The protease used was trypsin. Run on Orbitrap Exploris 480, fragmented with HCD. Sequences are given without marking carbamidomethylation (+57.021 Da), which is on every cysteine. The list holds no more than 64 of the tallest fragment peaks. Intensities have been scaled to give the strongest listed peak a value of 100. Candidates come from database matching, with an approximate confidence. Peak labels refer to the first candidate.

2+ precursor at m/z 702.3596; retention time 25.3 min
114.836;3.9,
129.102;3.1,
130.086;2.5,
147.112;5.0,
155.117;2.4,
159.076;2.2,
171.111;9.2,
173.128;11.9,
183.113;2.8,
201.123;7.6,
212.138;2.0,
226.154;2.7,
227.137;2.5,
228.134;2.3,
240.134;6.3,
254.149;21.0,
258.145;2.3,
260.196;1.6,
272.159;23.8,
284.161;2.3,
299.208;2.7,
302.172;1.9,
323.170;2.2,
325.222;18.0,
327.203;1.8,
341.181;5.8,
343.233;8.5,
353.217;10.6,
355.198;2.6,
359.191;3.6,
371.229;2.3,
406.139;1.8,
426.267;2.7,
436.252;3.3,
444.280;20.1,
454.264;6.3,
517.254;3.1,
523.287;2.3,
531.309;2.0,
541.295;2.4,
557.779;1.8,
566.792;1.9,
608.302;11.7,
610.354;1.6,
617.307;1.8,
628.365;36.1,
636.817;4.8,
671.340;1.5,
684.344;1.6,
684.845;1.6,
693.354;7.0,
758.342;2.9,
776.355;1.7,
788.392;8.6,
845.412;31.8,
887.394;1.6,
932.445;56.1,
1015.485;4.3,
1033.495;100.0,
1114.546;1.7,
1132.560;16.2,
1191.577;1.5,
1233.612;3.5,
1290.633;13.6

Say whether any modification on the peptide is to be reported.
No modifications to list.

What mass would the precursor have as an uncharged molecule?
Neutral mass = 2 × (m/z − 1.00728) = 1402.705 Da.

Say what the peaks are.
mz,ion
129.10,y1-H2O
130.09,y1-NH3
147.11,y1
159.08,int GT
171.11,b2
173.13,int TV-CO
183.11,int TV-H2O
201.12,int TV
240.13,int GTV-H2O
254.15,b3-H2O
258.15,int GTV
260.20,y2
272.16,b3
284.16,int TVT-H2O
302.17,int TVT
343.23,a4
353.22,b4-H2O
359.19,int GTVT
371.23,b4
406.14,int TSGC
426.27,y4-H2O
444.28,y4
454.26,b5-H2O
517.25,y10(2+)
531.31,y5
541.30,b6-H2O
557.78,y11-H2O(2+)
566.79,y11(2+)
608.30,y12-H2O(2+)
610.35,y6-H2O
617.31,y12(2+)
628.37,y6
636.82,y13-H2O(2+)
693.35,parent-H2O(2+)
758.34,b8-H2O
776.36,b8
788.39,y7
845.41,y8
932.45,y9
1015.49,y10-H2O
1033.50,y10
1114.55,y11-H2O
1132.56,y11
1233.61,y12
1290.63,y13

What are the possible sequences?
IGTVTSGCPSPSLK
Probability: 0.99